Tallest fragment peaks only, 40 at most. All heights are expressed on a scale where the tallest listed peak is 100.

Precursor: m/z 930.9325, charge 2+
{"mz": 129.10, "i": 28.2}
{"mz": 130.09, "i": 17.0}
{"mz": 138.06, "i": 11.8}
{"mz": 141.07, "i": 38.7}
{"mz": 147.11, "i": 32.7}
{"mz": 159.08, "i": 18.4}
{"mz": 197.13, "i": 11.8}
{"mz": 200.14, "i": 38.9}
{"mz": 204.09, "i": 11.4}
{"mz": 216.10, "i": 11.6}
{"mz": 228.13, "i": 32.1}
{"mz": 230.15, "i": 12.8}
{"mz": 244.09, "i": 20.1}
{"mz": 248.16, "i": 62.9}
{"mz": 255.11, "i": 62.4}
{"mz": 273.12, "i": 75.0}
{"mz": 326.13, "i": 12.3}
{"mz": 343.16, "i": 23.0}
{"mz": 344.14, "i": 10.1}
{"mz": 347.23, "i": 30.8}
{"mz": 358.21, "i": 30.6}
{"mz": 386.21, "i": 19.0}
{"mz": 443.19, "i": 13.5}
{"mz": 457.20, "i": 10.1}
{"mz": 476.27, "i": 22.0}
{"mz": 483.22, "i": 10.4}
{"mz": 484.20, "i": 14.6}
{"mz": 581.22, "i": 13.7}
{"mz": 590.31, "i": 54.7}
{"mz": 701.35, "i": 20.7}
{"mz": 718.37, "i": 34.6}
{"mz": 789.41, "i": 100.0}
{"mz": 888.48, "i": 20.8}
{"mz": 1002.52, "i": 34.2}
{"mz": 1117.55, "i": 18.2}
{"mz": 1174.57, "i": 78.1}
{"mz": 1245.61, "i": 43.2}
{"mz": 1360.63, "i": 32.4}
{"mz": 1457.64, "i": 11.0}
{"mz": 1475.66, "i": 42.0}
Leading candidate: GTNLN(deam)DAGDNVAQNEVTK
Assignment confidence: 99%
PTMs: deamidation on N5 | Calculated monoisotopic mass: 1859.8497 Da | Mass error: +0.4 ppm | Share of listed intensity explained: 94% | Bonds covered: 16 of 17 | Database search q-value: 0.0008 | Neutral mass: 1859.850 Da | Order taken from the database: G1-T2
Interpreted peaks: 789.41 (y7), 1174.57 (y11), 273.12 (b3), 248.16 (y2), 255.11 (b3-H2O), 590.31 (y5), 1245.61 (y12), 1475.66 (y14), 200.14 (internal NL-CO), 141.07 (b2-H2O), 718.37 (y6), 1002.52 (y9), 147.11 (y1), 1360.63 (y13), 228.13 (internal NL), 347.23 (y3), 358.21 (a4), 129.10 (y1-H2O), 343.16 (internal NLN(deam)), 476.27 (y4), 888.48 (y8), 701.35 (y6-NH3), 244.09 (internal NE), 386.21 (b4), 159.08 (b2), 1117.55 (y10), 130.09 (y1-NH3), 484.20 (b5-NH3), 443.19 (internal AQNE), 230.15 (y2-H2O), 216.10 (internal TN), 1457.64 (y14-H2O), 483.22 (b5-H2O), 344.14 (internal LN(deam)D)

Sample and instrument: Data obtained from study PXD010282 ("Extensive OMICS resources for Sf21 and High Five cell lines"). The study covers Spodoptera frugiperda and Trichoplusia ni. Cleavage enzyme: trypsin. The peak lists were processed by MaxQuant, which moves fragments of known charge to their 1+ m/z.